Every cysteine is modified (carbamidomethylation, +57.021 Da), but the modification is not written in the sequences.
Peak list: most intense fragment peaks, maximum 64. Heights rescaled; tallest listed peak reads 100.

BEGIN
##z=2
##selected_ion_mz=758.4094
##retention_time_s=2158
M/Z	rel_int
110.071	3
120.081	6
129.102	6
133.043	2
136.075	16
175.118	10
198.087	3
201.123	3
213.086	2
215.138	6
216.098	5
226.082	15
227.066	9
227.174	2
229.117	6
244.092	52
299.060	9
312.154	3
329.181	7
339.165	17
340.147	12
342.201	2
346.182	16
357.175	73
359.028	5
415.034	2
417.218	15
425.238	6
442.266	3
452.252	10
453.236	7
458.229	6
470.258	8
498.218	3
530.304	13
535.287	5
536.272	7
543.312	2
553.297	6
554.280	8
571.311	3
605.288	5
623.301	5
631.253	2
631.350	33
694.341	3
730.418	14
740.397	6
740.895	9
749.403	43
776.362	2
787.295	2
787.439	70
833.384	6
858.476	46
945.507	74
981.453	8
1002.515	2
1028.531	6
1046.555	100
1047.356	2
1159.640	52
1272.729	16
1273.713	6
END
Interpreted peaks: y1 175.118, int(VT) 201.123, int(LT) 215.138, a2 216.098, b2-H2O 226.082, b2-NH3 227.066, int(IL) 227.174, int(DI) 229.117, b2 244.092, a3 329.181, b3-H2O 339.165, b3-NH3 340.147, int(DIL) 342.201, y3 346.182, b3 357.175, y4 417.218, a4 442.266, b4-H2O 452.252, b4-NH3 453.236, b4 470.258, y5 530.304, a5 543.312, b5-H2O 553.297, b5-NH3 554.280, b5 571.311, y6 631.350, y7 730.418, precursor-H2O(2+) 749.403, y8 787.439, y9 858.476, y10 945.507, y11 1046.555, y12 1159.640, y13 1272.729
Best hit: QDILTSAGVTLAGNR
Assignment confidence: firm
Also possible: none
Mods: none | Calculated mass: 1514.8053 Da | Intensity explained: 84% | Backbone bonds with an ion: 12 of 14

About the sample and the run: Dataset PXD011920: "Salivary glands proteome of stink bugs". Recorded for this sample: material: salivary glands (mature females); extract: soluble protein, trypsin digest. For digestion, trypsin was used. MS used: Q Exactive Plus.